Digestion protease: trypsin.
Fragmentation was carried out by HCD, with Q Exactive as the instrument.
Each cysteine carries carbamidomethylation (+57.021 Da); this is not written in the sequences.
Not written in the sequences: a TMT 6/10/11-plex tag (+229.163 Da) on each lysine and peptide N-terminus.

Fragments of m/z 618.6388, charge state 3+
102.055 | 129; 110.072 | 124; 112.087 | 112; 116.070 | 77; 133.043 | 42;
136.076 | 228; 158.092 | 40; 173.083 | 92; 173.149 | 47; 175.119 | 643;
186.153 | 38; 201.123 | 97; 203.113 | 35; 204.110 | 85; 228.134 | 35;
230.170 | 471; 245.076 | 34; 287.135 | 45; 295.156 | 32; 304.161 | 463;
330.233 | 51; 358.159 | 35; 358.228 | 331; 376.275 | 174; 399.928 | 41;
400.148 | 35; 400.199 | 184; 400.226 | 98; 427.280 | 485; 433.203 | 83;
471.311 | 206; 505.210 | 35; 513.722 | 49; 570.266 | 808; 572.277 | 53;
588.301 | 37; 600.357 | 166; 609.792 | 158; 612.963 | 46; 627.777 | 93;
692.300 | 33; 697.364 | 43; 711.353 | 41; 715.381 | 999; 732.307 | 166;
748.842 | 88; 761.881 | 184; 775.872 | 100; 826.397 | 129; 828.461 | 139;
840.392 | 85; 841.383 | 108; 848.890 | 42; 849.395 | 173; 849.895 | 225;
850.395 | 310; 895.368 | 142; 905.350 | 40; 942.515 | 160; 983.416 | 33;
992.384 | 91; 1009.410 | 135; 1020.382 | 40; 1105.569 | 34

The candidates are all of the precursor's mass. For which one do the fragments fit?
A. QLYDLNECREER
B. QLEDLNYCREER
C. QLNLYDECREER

Answer: B

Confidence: 0.99
Fragment matches: 715.381 [b4]; 570.266 [y8^2]; 175.119 [y1]; 230.170 [whole tag]; 304.161 [y2]; 358.228 [b1]; 136.076 [imm Y]; 471.311 [b2]; 732.307 [y5-NH3]; 600.357 [b3]; 942.515 [b6]; 895.368 [y6-NH3]; 828.461 [b5]; 1009.410 [y7-NH3]; 102.055 [imm E]; 112.087 [imm R-NH3]; 775.872 [b10^2]; 627.777 [y9^2]; 748.842 [y11^2]; 840.392 [b11^2]; 433.203 [y3]; 572.277 [y4-NH3]; 330.233 [a1]; 513.722 [y7^2]; 612.963 [precursor-NH3^3]; 287.135 [y2-NH3]; 697.364 [b4-H2O]; 133.043 [imm C(cam)]; 711.353 [b9^2]; 158.092 [y1-NH3]; 505.210 [y7-NH3^2]; 228.134 [internal LN]; 358.159 [internal LED]; 1105.569 [b7]; 245.076 [internal ED]; 692.300 [y10^2]; 295.156 [y4^2]